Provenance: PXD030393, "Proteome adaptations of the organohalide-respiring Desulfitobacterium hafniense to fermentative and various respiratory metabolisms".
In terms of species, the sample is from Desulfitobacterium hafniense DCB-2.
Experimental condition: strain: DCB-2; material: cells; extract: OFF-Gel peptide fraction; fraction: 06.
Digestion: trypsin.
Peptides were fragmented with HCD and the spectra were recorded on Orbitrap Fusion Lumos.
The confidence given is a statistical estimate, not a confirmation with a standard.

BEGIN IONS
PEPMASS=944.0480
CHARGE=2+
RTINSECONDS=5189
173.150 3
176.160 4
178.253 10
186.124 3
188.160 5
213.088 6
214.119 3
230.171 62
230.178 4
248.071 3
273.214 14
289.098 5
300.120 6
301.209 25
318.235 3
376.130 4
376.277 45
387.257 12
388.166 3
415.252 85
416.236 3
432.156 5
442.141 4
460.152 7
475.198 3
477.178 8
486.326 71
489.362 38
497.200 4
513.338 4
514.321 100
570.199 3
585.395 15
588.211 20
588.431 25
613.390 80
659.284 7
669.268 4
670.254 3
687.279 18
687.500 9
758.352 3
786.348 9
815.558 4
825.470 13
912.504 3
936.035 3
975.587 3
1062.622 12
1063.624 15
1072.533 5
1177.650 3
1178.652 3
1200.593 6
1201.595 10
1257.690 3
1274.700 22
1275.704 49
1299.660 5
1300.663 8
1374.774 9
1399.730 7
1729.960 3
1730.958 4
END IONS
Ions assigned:
- 376.277: y1
- 489.362: y2
- 588.431: y3
- 687.500: y4
- 815.558: y5
- 975.587: y6
- 1062.622: y7
- 1177.650: y8
- 1274.700: y9
- 301.209: b1
- 415.252: b2
- 514.321: b3
- 613.390: b4
- 825.470: b6
- 912.504: b7
- 1072.533: b8
- 1200.593: b9
- 1299.660: b10
- 273.214: a1
- 387.257: a2
- 486.326: a3
- 585.395: a4
- 186.124: int(NV-CO)
- 213.088: int(PD)
- 214.119: int(NV)
- 248.071: int(SC[Carbamidomethyl])
- 289.098: int(C[Carbamidomethyl]Q)
- 300.120: int(PDS)
- 376.130: int(SC[Carbamidomethyl]Q)
- 388.166: int(C[Carbamidomethyl]QV)
- 460.152: int(PDSC[Carbamidomethyl])
- 475.198: int(SC[Carbamidomethyl]QV)
- 588.211: int(PDSC[Carbamidomethyl]Q)
- 687.279: int(PDSC[Carbamidomethyl]QV)
- 230.171: cleaved tag
- 1063.624: y7 iso1
- 1178.652: y8 iso1
Proposed sequence: [TMT6plex]-ANVVPDSC[Carbamidomethyl]QVVLK[TMT6plex], secure
Precursor error: +6.0 ppm; Source protein: Dipeptidase (Dhaf_2770, B8FX75); Location: 212-224; Protein's organism: Desulfitobacterium hafniense; Order not shown by the fragments: none